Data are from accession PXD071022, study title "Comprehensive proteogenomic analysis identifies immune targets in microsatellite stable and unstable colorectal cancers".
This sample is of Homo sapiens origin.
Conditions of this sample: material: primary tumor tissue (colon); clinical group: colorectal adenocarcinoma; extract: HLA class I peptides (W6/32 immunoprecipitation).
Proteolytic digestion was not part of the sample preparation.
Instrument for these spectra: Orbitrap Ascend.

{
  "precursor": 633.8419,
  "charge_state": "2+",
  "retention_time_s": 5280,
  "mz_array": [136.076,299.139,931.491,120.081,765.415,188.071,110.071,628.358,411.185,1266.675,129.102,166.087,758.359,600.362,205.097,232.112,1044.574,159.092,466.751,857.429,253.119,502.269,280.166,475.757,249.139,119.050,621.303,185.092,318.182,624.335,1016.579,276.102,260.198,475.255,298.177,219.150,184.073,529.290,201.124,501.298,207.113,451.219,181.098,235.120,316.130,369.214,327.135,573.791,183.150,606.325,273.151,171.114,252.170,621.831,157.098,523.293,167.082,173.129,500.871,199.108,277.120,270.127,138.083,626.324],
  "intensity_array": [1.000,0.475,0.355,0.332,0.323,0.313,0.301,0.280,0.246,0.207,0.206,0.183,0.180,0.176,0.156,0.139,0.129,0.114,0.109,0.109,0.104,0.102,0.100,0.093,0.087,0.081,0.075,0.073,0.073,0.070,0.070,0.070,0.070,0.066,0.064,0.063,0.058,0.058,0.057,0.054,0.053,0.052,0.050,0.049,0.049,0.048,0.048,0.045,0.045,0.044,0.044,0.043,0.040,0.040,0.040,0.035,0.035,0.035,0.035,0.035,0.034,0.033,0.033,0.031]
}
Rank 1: RSVWVHPSLW - secure, 99%
Elemental formula: C61H87N17O13
Error: +1.8 ppm
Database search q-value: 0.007
Observed mass: 1265.669 Da
Order not fixed by the main ion series: R1-W4, P7-S8
Labelled peaks:
110.071,Imm-H
159.092,Imm-W
205.097,y1
280.166,internal-PSL-18
298.177,internal-PSL
318.182,y2
475.255,b8(2+)
501.298,a4
502.269,y4
529.290,b4
600.362,a5
628.358,b5
765.415,b6
931.491,b8-18
1044.574,b9-18
1266.675,parent